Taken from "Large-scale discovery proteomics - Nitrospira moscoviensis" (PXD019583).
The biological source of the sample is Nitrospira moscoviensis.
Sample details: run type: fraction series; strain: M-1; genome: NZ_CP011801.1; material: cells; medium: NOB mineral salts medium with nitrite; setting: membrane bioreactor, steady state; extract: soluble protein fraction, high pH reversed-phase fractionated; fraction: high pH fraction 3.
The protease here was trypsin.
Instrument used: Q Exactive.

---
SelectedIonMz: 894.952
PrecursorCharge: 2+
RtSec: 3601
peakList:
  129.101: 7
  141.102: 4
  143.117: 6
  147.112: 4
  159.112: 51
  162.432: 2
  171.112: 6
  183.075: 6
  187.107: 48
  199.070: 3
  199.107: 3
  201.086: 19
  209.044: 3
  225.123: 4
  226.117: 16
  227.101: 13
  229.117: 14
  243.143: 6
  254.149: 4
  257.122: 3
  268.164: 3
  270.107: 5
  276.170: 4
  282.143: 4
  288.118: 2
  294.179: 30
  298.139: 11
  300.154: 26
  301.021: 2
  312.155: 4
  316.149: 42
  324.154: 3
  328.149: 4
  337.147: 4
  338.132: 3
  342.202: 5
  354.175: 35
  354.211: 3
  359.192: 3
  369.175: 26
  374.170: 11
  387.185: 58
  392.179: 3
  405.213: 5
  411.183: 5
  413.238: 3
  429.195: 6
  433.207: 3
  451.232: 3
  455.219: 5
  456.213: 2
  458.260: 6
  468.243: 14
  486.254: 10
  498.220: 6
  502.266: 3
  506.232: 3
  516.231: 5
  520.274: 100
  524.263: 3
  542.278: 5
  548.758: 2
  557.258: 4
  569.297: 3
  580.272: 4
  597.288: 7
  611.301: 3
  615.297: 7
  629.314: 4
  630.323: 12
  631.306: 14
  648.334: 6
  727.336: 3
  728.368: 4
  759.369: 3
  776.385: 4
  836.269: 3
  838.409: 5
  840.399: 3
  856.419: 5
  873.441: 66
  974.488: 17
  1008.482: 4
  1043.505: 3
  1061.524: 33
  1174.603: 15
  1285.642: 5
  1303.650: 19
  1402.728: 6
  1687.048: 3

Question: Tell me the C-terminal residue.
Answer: K, lysine.

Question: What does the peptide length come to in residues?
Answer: Residue count: 16.

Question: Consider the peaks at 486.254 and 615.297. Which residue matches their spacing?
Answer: Subtraction gives 129.043, which matches the residue mass of glutamate (E) (129.043).

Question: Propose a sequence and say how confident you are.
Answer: SVEAVELSTPQQPEFK (0.99)

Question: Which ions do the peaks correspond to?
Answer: 147.112: y1; 294.179: y2; 520.274: y4; 648.334: y5; 776.385: y6; 873.441: y7; 974.488: y8; 1061.524: y9; 1174.603: y10; 1303.650: y11; 1402.728: y12; 187.107: b2; 316.149: b3; 387.185: b4; 486.254: b5; 615.297: b6; 129.101: y1-H2O; 276.170: y2-H2O; 405.213: y3-H2O; 502.266: y4-H2O; 630.323: y5-H2O; 631.306: y5-NH3; 759.369: y6-NH3; 856.419: y7-NH3; 1043.505: y9-H2O; 1285.642: y11-H2O; 728.368: y13-H2O++; 298.139: b3-H2O; 369.175: b4-H2O; 468.243: b5-H2O; 597.288: b6-H2O; 159.112: a2; 359.192: a4; 458.260: a5; 143.117: int. AV-CO; 171.112: int. AV; 183.075: int. EA-H2O; 199.107: int. TP; 201.086: int. EA; 226.117: int. PQ; 227.101: int. PE; 229.117: int. VE; 257.122: int. QQ; 282.143: int. VEA-H2O; 300.154: int. VEA; 342.202: int. VEL; 354.175: int. PQQ; 374.170: int. PEF; 413.238: int. AVEL; 429.195: int. EAVE; 455.219: int. TPQQ; 580.272: int. PQQPE; 727.336: int. PQQPEF

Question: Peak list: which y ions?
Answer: y1, y2, y4, y5, y6, y7, y8, y9, y10, y11 and y12.

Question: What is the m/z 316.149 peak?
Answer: m/z 316.149 corresponds to b3, i.e. the first 3 residues (SVE), charge 1+.

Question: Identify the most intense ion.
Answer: m/z 520.274 is assigned as y4, that is, the last 4 residues (PEFK), charge 1+.